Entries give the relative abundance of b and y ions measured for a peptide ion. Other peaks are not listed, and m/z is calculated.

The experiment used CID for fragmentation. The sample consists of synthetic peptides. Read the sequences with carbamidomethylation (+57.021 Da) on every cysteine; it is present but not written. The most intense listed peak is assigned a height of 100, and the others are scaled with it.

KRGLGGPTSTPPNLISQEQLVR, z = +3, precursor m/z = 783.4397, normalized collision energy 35
mz[1581.859]=1 (y14) / mz[1494.828]=1 (y13) / mz[1489.849]=1 (b15) /
mz[1393.780]=9 (y12) / mz[1376.765]=1 (b14) / mz[1296.727]=7 (y11) /
mz[1263.680]=1 (b13) / mz[1199.674]=1 (y10) / mz[1149.637]=1 (b12) /
mz[1110.608]=2 (y21^2+) / mz[1087.600]=7 (b21^2+) / mz[1085.631]=3 (y9) /
mz[1052.585]=1 (b11) / mz[1038.066]=2 (b20^2+) / mz[1032.558]=1 (y20^2+) /
mz[1004.047]=1 (y19^2+) / mz[981.524]=2 (b19^2+) / mz[972.547]=14 (y8) /
mz[955.532]=20 (b10) / mz[947.505]=1 (y18^2+) / mz[918.994]=2 (y17^2+) /
mz[917.495]=4 (b18^2+) / mz[890.484]=2 (y16^2+) / mz[859.463]=29 (y7) /
mz[854.484]=1 (b9) / mz[852.973]=3 (b17^2+) / mz[791.433]=1 (y14^2+) /
mz[772.431]=8 (y6) / mz[767.452]=2 (b8) / mz[747.917]=4 (y13^2+) /
mz[745.428]=28 (b15^2+) / mz[697.394]=100 (y12^2+) / mz[688.886]=23 (b14^2+) /
mz[666.405]=2 (b7) / mz[648.867]=1 (y11^2+) / mz[644.373]=4 (y5) /
mz[632.344]=4 (b13^2+) / mz[600.341]=1 (y10^2+) / mz[575.322]=1 (b12^2+) /
mz[569.352]=1 (b6) / mz[526.796]=1 (b11^2+) / mz[515.330]=4 (y4) /
mz[512.330]=1 (b5) / mz[478.270]=4 (b10^2+) / mz[455.309]=2 (b4) /
mz[430.235]=1 (y7^2+) / mz[427.746]=1 (b9^2+) / mz[387.271]=2 (y3) /
mz[384.230]=1 (b8^2+) / mz[342.225]=1 (b3) / mz[285.203]=1 (b2) /
mz[285.180]=1 (b6^2+) / mz[274.187]=1 (y2) / mz[258.169]=1 (y4^2+) /
mz[228.158]=1 (b4^2+)

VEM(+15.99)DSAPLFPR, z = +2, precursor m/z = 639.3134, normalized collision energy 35
mz[1178.551]=1 (y10) / mz[1103.508]=2 (b10) / mz[1049.508]=14 (y9) /
mz[1006.455]=40 (b9) / mz[902.473]=20 (y8) / mz[859.387]=11 (b8) /
mz[787.446]=14 (y7) / mz[746.303]=1 (b7) / mz[700.414]=22 (y6) /
mz[649.250]=23 (b6) / mz[629.377]=100 (y5) / mz[589.779]=4 (y10^2+) /
mz[578.213]=11 (b5) / mz[532.324]=7 (y4) / mz[525.258]=47 (y9^2+) /
mz[491.181]=10 (b4) / mz[419.240]=22 (y3) / mz[394.227]=1 (y7^2+) /
mz[376.154]=5 (b3) / mz[315.192]=1 (y5^2+) / mz[272.172]=38 (y2) /
mz[229.118]=3 (b2)

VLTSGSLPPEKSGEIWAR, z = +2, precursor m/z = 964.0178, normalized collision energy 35
mz[1752.917]=1 (b17) / mz[1714.876]=1 (y16) / mz[1681.880]=1 (b16) /
mz[1613.828]=1 (y15) / mz[1526.796]=2 (y14) / mz[1495.800]=1 (b15) /
mz[1469.775]=2 (y13) / mz[1382.743]=6 (y12) / mz[1382.716]=6 (b14) /
mz[1269.659]=100 (y11) / mz[1253.674]=1 (b13) / mz[1196.652]=1 (b12) /
mz[1172.606]=7 (y10) / mz[1109.620]=1 (b11) / mz[1075.553]=3 (y9) /
mz[981.525]=1 (b10) / mz[946.510]=15 (y8) / mz[876.962]=1 (b17^2+) /
mz[857.942]=9 (y16^2+) / mz[841.443]=1 (b16^2+) / mz[818.416]=7 (y7) /
mz[807.418]=4 (y15^2+) / mz[763.902]=2 (y14^2+) / mz[755.430]=1 (b8) /
mz[748.404]=1 (b15^2+) / mz[735.391]=3 (y13^2+) / mz[731.383]=4 (y6) /
mz[674.362]=1 (y5) / mz[658.377]=3 (b7) / mz[635.333]=18 (y11^2+) /
mz[627.340]=1 (b13^2+) / mz[586.807]=2 (y10^2+) / mz[555.314]=1 (b11^2+) /
mz[545.319]=4 (y4) / mz[545.293]=4 (b6) / mz[538.280]=1 (y9^2+) /
mz[458.261]=1 (b5) / mz[432.235]=2 (y3) / mz[401.239]=1 (b4) /
mz[314.207]=1 (b3)

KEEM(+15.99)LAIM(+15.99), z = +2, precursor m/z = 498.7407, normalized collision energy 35
mz[868.379]=7 (y7) / mz[831.428]=100 (b7) / mz[739.336]=7 (y6) /
mz[718.344]=60 (b6) / mz[647.307]=24 (b5) / mz[610.294]=4 (y5) /
mz[534.223]=10 (b4) / mz[463.258]=13 (y4) / mz[416.218]=4 (b7^2+) /
mz[387.187]=5 (b3) / mz[359.676]=2 (b6^2+) / mz[350.174]=18 (y3) /
mz[324.157]=1 (b5^2+) / mz[279.137]=48 (y2) / mz[258.145]=2 (b2) /
mz[166.053]=40 (y1)

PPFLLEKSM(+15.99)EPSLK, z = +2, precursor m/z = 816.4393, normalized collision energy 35
mz[1534.819]=1 (y13) / mz[1485.766]=3 (b13) / mz[1437.766]=3 (y12) /
mz[1372.682]=2 (b12) / mz[1290.697]=10 (y11) / mz[1285.650]=2 (b11) /
mz[1188.597]=25 (b10) / mz[1177.613]=12 (y10) / mz[1064.529]=10 (y9) /
mz[1059.554]=2 (b9) / mz[935.487]=15 (y8) / mz[912.519]=3 (b8) /
mz[825.487]=10 (b7) / mz[807.392]=100 (y7) / mz[767.913]=34 (y13^2+) /
mz[743.387]=32 (b13^2+) / mz[720.360]=17 (y6) / mz[719.387]=15 (y12^2+) /
mz[697.392]=20 (b6) / mz[645.852]=3 (y11^2+) / mz[643.328]=6 (b11^2+) /
mz[594.802]=2 (b10^2+) / mz[589.310]=3 (y10^2+) / mz[573.324]=9 (y5) /
mz[568.349]=10 (b5) / mz[530.281]=1 (b9^2+) / mz[468.247]=3 (y8^2+) /
mz[455.265]=9 (b4) / mz[444.282]=22 (y4) / mz[413.247]=2 (b7^2+) /
mz[404.199]=1 (y7^2+) / mz[347.229]=3 (y3) / mz[342.181]=6 (b3) /
mz[260.197]=1 (y2)

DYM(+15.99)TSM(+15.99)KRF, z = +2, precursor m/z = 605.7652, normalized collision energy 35
mz[1045.444]=1 (b8) / mz[932.433]=5 (y7) / mz[889.343]=1 (b7) /
mz[785.397]=24 (y6) / mz[761.248]=1 (b6) / mz[684.350]=12 (y5) /
mz[614.213]=1 (b5) / mz[597.318]=28 (y4) / mz[548.252]=100 (y8^2+) /
mz[527.181]=3 (b4) / mz[523.226]=19 (b8^2+) / mz[466.720]=28 (y7^2+) /
mz[450.282]=6 (y3) / mz[445.175]=1 (b7^2+) / mz[426.133]=9 (b3) /
mz[393.202]=2 (y6^2+) / mz[342.679]=1 (y5^2+) / mz[322.187]=8 (y2) /
mz[279.098]=3 (b2)

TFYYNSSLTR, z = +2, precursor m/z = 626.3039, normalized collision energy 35
mz[1150.553]=1 (y9) / mz[1077.489]=2 (b9) / mz[1003.484]=100 (y8) /
mz[976.441]=2 (b8) / mz[863.357]=1 (b7) / mz[840.421]=39 (y7) /
mz[776.325]=2 (b6) / mz[689.293]=4 (b5) / mz[677.358]=27 (y6) /
mz[575.780]=10 (y9^2+) / mz[575.250]=10 (b4) / mz[563.315]=16 (y5) /
mz[502.246]=20 (y8^2+) / mz[476.283]=10 (y4) / mz[420.714]=1 (y7^2+) /
mz[412.187]=16 (b3) / mz[389.251]=5 (y3) / mz[339.182]=1 (y6^2+) /
mz[276.167]=4 (y2) / mz[249.123]=24 (b2) / mz[175.119]=1 (y1)

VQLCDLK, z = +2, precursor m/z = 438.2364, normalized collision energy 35
mz[776.397]=6 (y6) / mz[729.360]=2 (b6) / mz[648.339]=100 (y5) /
mz[616.276]=21 (b5) / mz[535.254]=16 (y4) / mz[501.249]=1 (b4) /
mz[388.702]=9 (y6^2+) / mz[375.224]=2 (y3) / mz[341.218]=6 (b3) /
mz[324.673]=1 (y5^2+) / mz[260.197]=25 (y2) / mz[228.134]=35 (b2) /
mz[147.113]=2 (y1)

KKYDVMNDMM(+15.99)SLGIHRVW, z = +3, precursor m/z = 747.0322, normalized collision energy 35
mz[1819.829]=1 (y15) / mz[1779.823]=1 (b15) / mz[1704.802]=1 (y14) /
mz[1642.764]=1 (b14) / mz[1605.733]=1 (y13) / mz[1529.680]=1 (b13) /
mz[1474.693]=1 (y12) / mz[1472.658]=1 (b12) / mz[1360.650]=2 (y11) /
mz[1359.574]=1 (b11) / mz[1272.542]=3 (b10) / mz[1245.623]=4 (y10) /
mz[1125.507]=6 (b9) / mz[1114.583]=6 (y9) / mz[1055.997]=37 (y17^2+) /
mz[1018.000]=42 (b17^2+) / mz[994.466]=24 (b8) / mz[991.950]=100 (y16^2+) /
mz[968.466]=38 (b16^2+) / mz[967.547]=25 (y8) / mz[910.418]=25 (y15^2+) /
mz[890.415]=26 (b15^2+) / mz[880.515]=21 (y7) / mz[879.439]=10 (b7) /
mz[852.905]=37 (y14^2+) / mz[821.885]=27 (b14^2+) / mz[803.370]=23 (y13^2+) /
mz[767.431]=88 (y6) / mz[765.396]=13 (b6) / mz[765.344]=13 (b13^2+) /
mz[737.850]=21 (y12^2+) / mz[736.833]=11 (b12^2+) / mz[710.410]=25 (y5) /
mz[680.829]=13 (y11^2+) / mz[636.775]=17 (b10^2+) / mz[634.356]=17 (b5) /
mz[623.315]=33 (y10^2+) / mz[597.326]=53 (y4) / mz[563.257]=8 (b9^2+) /
mz[557.795]=10 (y9^2+) / mz[535.287]=16 (b4) / mz[497.737]=3 (b8^2+) /
mz[484.277]=7 (y8^2+) / mz[460.267]=27 (y3) / mz[440.761]=7 (y7^2+) /
mz[440.223]=1 (b7^2+) / mz[420.261]=3 (b3) / mz[384.219]=8 (y6^2+) /
mz[383.202]=1 (b6^2+) / mz[355.708]=3 (y5^2+) / mz[304.166]=5 (y2) /
mz[299.166]=8 (y4^2+) / mz[268.147]=1 (b4^2+) / mz[257.197]=5 (b2)

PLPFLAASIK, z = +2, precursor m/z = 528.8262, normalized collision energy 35
mz[959.592]=1 (y9) / mz[910.540]=1 (b9) / mz[846.508]=100 (y8) /
mz[797.456]=1 (b8) / mz[749.456]=2 (y7) / mz[710.424]=1 (b7) /
mz[639.386]=1 (b6) / mz[602.387]=1 (y6) / mz[568.349]=1 (b5) /
mz[489.303]=2 (y5) / mz[480.300]=2 (y9^2+) / mz[455.265]=1 (b4) /
mz[423.758]=43 (y8^2+) / mz[418.266]=2 (y4) / mz[375.231]=1 (y7^2+) /
mz[347.229]=1 (y3) / mz[308.197]=1 (b3) / mz[301.697]=1 (y6^2+) /
mz[260.197]=1 (y2) / mz[245.155]=1 (y5^2+) / mz[211.144]=21 (b2)

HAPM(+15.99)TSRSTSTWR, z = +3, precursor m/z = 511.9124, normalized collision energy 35
mz[1173.532]=1 (b11) / mz[1081.538]=1 (y9) / mz[985.452]=1 (b9) /
mz[893.459]=1 (y7) / mz[884.404]=1 (b8) / mz[797.372]=1 (b7) /
mz[737.358]=2 (y6) / mz[698.836]=20 (y12^2+) / mz[680.309]=2 (b12^2+) /
mz[663.317]=96 (y11^2+) / mz[650.326]=2 (y5) / mz[641.271]=2 (b6) /
mz[614.791]=1 (y10^2+) / mz[587.269]=1 (b11^2+) / mz[554.239]=1 (b5) /
mz[549.278]=1 (y4) / mz[541.273]=1 (y9^2+) / mz[536.746]=1 (b10^2+) /
mz[493.230]=4 (b9^2+) / mz[490.749]=100 (y8^2+) / mz[462.246]=1 (y3) /
mz[442.706]=4 (b8^2+) / mz[399.190]=1 (b7^2+) / mz[369.182]=1 (y6^2+) /
mz[361.198]=1 (y2) / mz[321.139]=1 (b6^2+) / mz[306.156]=1 (b3) /
mz[277.623]=1 (b5^2+) / mz[275.143]=1 (y4^2+) / mz[227.099]=1 (b4^2+) /
mz[209.103]=26 (b2) / mz[181.103]=7 (y2^2+) / mz[175.119]=1 (y1)